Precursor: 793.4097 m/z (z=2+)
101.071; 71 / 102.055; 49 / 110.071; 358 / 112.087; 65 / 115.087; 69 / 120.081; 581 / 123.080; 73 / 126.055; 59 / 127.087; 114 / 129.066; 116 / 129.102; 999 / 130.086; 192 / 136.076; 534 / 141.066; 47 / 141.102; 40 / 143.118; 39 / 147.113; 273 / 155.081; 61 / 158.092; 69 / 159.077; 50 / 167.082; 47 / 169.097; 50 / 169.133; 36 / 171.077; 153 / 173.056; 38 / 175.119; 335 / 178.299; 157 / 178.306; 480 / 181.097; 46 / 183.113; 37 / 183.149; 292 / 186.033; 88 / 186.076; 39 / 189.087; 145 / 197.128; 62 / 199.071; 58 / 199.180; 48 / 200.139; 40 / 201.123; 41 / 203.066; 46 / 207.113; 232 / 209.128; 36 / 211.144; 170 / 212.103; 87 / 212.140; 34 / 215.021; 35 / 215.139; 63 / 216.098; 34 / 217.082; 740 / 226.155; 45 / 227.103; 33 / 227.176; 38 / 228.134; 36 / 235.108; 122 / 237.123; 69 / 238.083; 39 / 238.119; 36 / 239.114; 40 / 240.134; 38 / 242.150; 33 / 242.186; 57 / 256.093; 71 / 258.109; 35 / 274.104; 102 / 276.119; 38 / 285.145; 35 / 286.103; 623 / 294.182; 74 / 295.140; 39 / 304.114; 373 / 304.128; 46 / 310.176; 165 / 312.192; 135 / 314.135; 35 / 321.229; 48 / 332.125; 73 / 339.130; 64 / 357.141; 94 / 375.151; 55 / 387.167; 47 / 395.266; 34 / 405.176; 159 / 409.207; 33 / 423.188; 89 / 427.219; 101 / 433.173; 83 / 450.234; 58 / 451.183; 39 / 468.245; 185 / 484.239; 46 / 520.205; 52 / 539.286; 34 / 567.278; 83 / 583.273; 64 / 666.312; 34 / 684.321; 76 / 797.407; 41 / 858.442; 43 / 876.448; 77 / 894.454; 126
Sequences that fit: {"TDSFLKPLTDGTYK": 0.99}
Modified residues: none; Elemental formula: C72H112N16O24; Share of listed intensity explained: 53%; Cleavages seen: 10 of 13; Observed mass: 1584.805 Da
Peak annotations: {"120.081": "imm(F)", "129.102": "y1-H2O", "130.086": "y1-NH3", "136.076": "imm(Y)", "147.113": "y1", "189.087": "a2", "199.071": "b2-H2O", "217.082": "b2", "256.093": "internal-TDG-H2O", "274.104": "internal-TDG", "276.119": "a3", "286.103": "b3-H2O", "294.182": "internal-PLT-H2O", "304.114": "b3", "310.176": "y2", "312.192": "internal-PLT", "375.151": "internal-TDGT", "423.188": "a4", "427.219": "internal-PLTD", "433.173": "b4-H2O", "450.234": "y4-H2O", "451.183": "b4", "468.245": "y4", "484.239": "internal-PLTDG", "583.273": "y5", "666.312": "y6-H2O", "684.321": "y6", "797.407": "y7", "876.448": "y8-H2O", "894.454": "y8"}

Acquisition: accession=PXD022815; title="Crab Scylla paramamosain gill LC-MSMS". This sample is of Scylla paramamosain origin. Cleavage enzyme: trypsin. Spectra from Orbitrap Fusion Lumos, fragmentation method HCD.